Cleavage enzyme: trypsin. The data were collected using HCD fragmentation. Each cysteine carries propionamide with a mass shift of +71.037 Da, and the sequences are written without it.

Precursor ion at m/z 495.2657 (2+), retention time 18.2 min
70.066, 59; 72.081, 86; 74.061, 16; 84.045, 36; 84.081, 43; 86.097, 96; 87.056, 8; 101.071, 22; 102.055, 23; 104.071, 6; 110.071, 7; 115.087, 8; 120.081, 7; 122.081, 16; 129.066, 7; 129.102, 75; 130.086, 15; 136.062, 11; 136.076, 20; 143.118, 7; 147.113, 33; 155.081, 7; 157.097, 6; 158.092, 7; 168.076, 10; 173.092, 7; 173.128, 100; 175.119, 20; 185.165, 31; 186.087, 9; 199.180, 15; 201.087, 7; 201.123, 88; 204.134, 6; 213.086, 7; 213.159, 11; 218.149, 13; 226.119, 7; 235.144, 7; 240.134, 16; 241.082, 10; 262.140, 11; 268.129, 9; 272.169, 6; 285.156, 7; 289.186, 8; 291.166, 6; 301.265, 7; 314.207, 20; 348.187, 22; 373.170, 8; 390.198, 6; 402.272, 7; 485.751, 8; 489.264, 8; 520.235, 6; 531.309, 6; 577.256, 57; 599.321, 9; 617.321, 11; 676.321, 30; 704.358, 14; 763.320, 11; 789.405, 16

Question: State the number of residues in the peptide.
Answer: 11 residues.

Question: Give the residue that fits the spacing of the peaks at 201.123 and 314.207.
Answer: Delta = 113.084; match: leucine or isoleucine (L/I) (residue mass 113.084).

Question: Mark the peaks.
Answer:
immonium V	72.081
a1	74.061
immonium K-NH3	84.081
immonium L/I	86.097
y1-H2O	129.102
y1-NH3	130.086
y1	147.113
int VG	157.097
a2	173.128
int VI-CO	185.165
b2	201.123
y2	204.134
int VI	213.159
y3	291.166
b3	314.207
y4	348.187
y6	520.235
y7	577.256
y8	676.321
y9	789.405

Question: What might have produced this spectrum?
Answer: TVIVGGN(deam)GSGK
Confidence in the match: confident
Not ruled out: none in contention

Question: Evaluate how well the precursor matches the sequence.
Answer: -2.1 ppm, based on a calculated m/z of 495.2667.

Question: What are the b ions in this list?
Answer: b2 and b3.

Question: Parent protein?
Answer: ABC transporter domain-containing protein (PANT1444_LOCUS4614, A0A7S0E6W2, Phaeocystis antarctica), residues 100 to 110.